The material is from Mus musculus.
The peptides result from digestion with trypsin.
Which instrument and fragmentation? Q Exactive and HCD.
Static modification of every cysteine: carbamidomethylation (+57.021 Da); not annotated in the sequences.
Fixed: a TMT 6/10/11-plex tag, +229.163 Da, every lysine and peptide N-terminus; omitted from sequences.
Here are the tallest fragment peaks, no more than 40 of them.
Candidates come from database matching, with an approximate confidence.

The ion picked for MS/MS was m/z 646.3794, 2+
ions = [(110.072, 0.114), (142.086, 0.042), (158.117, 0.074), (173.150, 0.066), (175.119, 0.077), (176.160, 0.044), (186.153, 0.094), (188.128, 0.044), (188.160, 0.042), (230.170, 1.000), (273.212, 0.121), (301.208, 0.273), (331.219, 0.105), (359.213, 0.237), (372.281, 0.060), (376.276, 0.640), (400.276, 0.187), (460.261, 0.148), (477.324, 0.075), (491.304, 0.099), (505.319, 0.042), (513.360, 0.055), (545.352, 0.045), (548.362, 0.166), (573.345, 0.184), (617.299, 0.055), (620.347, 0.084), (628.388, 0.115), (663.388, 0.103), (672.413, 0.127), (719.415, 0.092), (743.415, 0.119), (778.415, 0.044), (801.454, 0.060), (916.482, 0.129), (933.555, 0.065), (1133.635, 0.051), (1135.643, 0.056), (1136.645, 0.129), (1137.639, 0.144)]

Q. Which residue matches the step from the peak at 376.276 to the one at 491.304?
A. A residue mass of 115.027, that of aspartate (D), matches the observed gap of 115.028.

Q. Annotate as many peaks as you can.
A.
- 376.276: y1 +K
- 491.304: y2 +D
- 620.347: y3 +E
- 719.415: y4 +V
- 933.555: y6 +TL
- 359.213: b1 +E
- 460.261: b2 +T
- 573.345: b3 +L
- 672.413: b4 +V
- 801.454: b5 +E
- 916.482: b6 +D
- 331.219: a1
- 545.352: a3
- 230.170: tag ion

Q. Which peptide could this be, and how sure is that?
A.
1. ETLVEDK (high, 99%)

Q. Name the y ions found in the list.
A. y1, y2, y3, y4 and y6.

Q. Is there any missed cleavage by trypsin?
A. None were missed.

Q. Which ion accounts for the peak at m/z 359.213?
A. m/z 359.213 is identified as b1, representing the first residue (E), charge 1+.